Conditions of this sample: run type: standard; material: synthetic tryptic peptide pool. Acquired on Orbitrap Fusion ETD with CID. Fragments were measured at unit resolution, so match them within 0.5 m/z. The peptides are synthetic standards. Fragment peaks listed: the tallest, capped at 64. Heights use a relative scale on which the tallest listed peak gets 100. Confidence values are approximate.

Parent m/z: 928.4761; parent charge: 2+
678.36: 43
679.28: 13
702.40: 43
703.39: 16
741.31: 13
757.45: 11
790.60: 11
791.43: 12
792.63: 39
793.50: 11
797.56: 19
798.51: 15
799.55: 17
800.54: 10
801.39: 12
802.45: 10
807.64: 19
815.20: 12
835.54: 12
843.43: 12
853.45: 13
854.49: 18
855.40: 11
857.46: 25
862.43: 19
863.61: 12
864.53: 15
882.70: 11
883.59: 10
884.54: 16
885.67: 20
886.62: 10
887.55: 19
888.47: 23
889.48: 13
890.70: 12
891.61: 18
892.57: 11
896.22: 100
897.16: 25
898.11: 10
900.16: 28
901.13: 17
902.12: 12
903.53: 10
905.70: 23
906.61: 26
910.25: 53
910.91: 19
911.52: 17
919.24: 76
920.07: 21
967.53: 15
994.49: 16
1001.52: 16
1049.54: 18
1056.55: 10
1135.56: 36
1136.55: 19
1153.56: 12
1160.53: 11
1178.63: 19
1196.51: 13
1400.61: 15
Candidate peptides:
- IQTIGFFGSNLPDYQR 99%
Mods: none; Chemical formula: C85H126N22O25; Calculated monoisotopic mass: 1854.9264 Da; Precursor error: +6.0 ppm; Bonds covered: 7 of 15; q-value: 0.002; Specificity: one end was not made by the enzyme
Assigned peaks: 678.36 = y5; 679.28 = y5 isotope; 757.45 = y13 2+; 791.43 = y6; 864.53 = b8; 888.47 = y7-NH3; 889.48 = y7-NH3 isotope; 919.24 = precursor-H2O 2+; 1049.54 = y9; 1178.63 = b11; 1196.51 = y10; 1400.61 = y12